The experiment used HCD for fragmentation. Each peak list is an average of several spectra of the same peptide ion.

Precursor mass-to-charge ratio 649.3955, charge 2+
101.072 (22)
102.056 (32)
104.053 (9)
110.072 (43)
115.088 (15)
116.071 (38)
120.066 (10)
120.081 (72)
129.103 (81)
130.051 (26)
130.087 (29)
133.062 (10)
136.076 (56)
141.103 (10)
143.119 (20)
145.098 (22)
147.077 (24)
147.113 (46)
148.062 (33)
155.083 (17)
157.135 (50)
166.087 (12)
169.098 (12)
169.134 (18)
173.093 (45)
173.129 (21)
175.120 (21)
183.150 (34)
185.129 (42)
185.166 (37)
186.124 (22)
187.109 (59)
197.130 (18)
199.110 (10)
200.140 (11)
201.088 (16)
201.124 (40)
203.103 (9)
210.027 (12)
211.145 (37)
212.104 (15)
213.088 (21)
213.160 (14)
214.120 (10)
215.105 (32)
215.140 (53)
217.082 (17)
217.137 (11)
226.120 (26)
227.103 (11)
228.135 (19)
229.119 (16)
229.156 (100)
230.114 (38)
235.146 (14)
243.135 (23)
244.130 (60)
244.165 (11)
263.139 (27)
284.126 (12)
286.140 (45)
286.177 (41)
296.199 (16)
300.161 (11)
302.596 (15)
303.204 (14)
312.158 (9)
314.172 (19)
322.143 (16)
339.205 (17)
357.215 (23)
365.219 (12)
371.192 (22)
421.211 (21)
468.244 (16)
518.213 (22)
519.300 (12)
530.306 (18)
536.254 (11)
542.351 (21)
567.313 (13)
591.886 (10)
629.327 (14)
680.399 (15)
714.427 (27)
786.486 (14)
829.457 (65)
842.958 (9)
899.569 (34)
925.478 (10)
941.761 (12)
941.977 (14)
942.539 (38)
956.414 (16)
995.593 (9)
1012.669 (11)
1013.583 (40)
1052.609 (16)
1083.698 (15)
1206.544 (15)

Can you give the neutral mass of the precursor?
1296.776 Da, the result of (m/z minus 1.00728) times 2.

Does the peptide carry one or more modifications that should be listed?
Modifications to report: none.

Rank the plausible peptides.
#1 DVAIIDRVIGVK | high

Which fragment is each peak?
129.103 -> y1-H2O | 130.087 -> y1-NH3 | 147.113 -> y1 | 187.109 -> a2 | 215.105 -> b2 | 229.156 -> y2-NH3 | 286.140 -> b3 | 286.177 -> y3-NH3 | 303.204 -> y3 | 542.351 -> y10(2+) | 591.886 -> y11(2+) | 786.486 -> y7 | 899.569 -> y8 | 995.593 -> b9 | 1012.669 -> y9 | 1052.609 -> b10 | 1083.698 -> y10

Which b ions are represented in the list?
b2, b3, b9 and b10.

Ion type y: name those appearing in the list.
y1, y3, y7, y8, y9, y10 and y11.

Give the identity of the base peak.
Assignment for m/z 229.156: y2-NH3, i.e. the last 2 residues (VK), charge 1+ after loss of ammonia.

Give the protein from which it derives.
Isoaspartyl dipeptidase (iadA, P39377), residues 151 to 162.